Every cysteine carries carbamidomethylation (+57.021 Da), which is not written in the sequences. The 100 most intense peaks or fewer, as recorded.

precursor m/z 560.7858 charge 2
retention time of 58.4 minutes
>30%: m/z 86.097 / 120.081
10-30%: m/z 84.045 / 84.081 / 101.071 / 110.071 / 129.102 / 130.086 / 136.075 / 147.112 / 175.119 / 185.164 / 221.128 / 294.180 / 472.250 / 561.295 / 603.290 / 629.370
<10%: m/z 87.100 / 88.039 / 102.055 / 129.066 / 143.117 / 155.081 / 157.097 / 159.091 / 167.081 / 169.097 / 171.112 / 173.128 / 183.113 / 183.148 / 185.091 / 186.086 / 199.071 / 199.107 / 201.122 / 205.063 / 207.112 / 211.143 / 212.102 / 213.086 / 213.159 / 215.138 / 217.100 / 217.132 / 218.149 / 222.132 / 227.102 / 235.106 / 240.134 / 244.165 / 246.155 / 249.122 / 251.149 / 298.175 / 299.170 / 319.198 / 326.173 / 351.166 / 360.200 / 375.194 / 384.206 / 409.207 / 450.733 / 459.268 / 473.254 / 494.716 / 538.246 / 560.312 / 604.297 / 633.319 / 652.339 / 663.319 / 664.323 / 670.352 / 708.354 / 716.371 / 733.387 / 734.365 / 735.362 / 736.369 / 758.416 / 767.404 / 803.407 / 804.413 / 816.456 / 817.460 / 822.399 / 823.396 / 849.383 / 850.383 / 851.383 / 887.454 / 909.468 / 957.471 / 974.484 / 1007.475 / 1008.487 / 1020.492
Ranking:
#1 LGQNGIEDFK (99%)
Mods: none
Formula: C49H77N13O17
Monoisotopic mass: 1119.5560 Da
Precursor error: +0.9 ppm
Matched intensity: 42%
Cleavages seen: 9 of 9
Fragment assignments:
m/z 84.05: imm E-18
m/z 84.08: imm K-17
m/z 86.10: imm L/I
m/z 87.10: imm L/I 13C
m/z 88.04: imm D
m/z 101.07: imm Q
m/z 102.06: imm E
m/z 120.08: imm F
m/z 129.10: y1-18
m/z 130.09: y1-17
m/z 143.12: a2
m/z 147.11: y1
m/z 171.11: b2
m/z 294.18: y2
m/z 299.17: b3
m/z 326.17: y5^2
m/z 409.21: y3
m/z 538.25: y4
m/z 633.32: y5-18
m/z 708.35: y6
m/z 822.40: y7
m/z 823.40: y7 13C
m/z 1007.48: y9
m/z 1008.49: y9 13C
Probably mixed in: YGPSLMPGGNK [z=2] - y4 375.19, y5 472.25, y6 603.29, y7 716.37, y8 803.41

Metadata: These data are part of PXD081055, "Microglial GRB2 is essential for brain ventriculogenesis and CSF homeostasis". Organism(s): Mus musculus. Experimental condition: material: whole brain; genotype: wild type (Grb2 fl/fl control). The sample was digested using trypsin. Spectra from Q Exactive Plus, fragmentation method HCD.